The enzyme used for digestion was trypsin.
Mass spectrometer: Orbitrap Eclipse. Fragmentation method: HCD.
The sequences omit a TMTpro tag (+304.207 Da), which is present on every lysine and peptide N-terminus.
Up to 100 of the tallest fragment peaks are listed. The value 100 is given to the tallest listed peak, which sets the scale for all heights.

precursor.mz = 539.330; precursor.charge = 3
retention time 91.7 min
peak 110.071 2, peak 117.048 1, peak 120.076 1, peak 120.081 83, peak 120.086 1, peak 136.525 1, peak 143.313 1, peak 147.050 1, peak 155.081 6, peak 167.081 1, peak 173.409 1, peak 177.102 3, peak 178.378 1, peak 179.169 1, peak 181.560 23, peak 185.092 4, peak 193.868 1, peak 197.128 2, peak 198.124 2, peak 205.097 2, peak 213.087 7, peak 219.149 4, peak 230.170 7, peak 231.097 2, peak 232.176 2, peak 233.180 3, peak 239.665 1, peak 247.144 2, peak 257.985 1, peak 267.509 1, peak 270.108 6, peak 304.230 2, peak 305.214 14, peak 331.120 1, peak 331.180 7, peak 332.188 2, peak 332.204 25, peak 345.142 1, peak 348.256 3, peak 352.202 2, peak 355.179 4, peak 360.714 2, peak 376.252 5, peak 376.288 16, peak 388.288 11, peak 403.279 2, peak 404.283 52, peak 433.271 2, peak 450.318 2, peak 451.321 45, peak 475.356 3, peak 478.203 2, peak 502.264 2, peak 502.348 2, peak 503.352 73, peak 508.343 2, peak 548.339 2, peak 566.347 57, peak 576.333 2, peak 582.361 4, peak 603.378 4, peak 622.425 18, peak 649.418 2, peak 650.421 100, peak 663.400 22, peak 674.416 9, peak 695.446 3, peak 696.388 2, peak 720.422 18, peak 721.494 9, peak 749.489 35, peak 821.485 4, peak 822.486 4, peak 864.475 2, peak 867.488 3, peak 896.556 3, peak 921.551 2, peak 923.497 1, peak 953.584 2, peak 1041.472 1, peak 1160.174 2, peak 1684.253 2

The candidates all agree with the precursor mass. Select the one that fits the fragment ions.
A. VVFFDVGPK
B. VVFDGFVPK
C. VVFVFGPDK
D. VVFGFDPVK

Candidate C.

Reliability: 99%
Fragment matches:
b3+: 650.421
Imm-F: 120.081
b2+: 503.352
y2+: 566.347
b1+: 404.283
y1+: 451.321
b4+: 749.489
y3++: 332.204
y3+: 663.400
a3+: 622.425
y4+: 720.422
a1+: 376.288
cleaved tag: 305.214
a4+: 721.494
int(PD): 213.087
int(GPD): 270.108
int(GP): 155.081
int(PD-CO): 185.092
int(VF-CO): 219.149
y5+: 867.488
int(FG-CO): 177.102
a2+: 475.356
b5+: 896.556
y2-H2O+: 548.339
int(FG): 205.097
y4-NH3++: 352.202
int(VF): 247.144
y4++: 360.714
b6+: 953.584